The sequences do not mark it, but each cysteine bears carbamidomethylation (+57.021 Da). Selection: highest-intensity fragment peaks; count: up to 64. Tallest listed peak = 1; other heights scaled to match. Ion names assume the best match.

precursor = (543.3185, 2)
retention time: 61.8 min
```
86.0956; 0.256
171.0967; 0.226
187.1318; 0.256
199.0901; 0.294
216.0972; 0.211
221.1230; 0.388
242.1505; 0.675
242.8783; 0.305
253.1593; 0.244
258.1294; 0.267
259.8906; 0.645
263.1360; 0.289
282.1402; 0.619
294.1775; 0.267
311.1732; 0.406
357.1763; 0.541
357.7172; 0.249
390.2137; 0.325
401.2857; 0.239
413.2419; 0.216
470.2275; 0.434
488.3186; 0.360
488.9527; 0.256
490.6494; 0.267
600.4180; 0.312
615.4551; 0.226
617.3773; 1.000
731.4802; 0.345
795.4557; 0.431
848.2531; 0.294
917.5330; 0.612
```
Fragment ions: 401.2857: y3; 488.3186: y4; 242.1505: b3; 357.1763: b4; 86.0956: imm. L/I
Matches: {"GLADIQSLLR": "60%", "none of these": "40%"}

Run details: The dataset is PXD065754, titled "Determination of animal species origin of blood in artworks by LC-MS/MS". Sample conditions: extract: tryptic peptide digest. Protein digestion was performed with trypsin. MS used: timsTOF HT.